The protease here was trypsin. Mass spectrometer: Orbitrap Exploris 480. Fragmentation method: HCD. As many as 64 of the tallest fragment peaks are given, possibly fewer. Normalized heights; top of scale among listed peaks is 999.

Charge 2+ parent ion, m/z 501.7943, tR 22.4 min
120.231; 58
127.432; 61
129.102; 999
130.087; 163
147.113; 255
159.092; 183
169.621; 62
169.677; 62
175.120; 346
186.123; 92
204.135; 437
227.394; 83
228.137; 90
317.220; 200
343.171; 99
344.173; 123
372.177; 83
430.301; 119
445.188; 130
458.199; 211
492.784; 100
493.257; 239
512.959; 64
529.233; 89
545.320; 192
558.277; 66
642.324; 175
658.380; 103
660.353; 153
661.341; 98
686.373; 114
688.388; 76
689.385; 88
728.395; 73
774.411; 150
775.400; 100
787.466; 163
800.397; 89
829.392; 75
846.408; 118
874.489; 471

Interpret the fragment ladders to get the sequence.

In neutral form, the 2+ precursor at m/z 501.7943 has a mass of 1001.574 Da.

The y series goes from the C-terminus, and its starting value is water plus a proton (19.018):
y1 147.113: +128.095 = K
y2 204.135: +57.022 = G
y3 317.220: +113.085 = L/I
y4 430.301: +113.081 = L/I
y6 688.388: +258.087 = a mass that would fit E + E
y8 874.489: +186.101 = possibly S + V (order not shown)
Remaining mass between the last y ion and MH+: 128.09 = K

Putting the steps together: K[186.101 Da][258.087 Da]LLGK. This is not a full sequence. Any L could be I.

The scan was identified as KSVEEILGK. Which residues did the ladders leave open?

SV accounts for the 186.101 gap (calc. 186.100).
EE accounts for the 258.087 gap (calc. 258.085).
Total: 1001.576 Da calculated, 1001.574 Da from the precursor.

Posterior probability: 99%
Peak assignments: y1+ = 147.11, y2+ = 204.14, y3+ = 317.22, y4+ = 430.30, y6+ = 688.39, y8+ = 874.49, b6+ = 686.37, y1-H2O+ = 129.10, y1-NH3+ = 130.09, y2-H2O+ = 186.12, a6+ = 658.38, internal-EEI = 372.18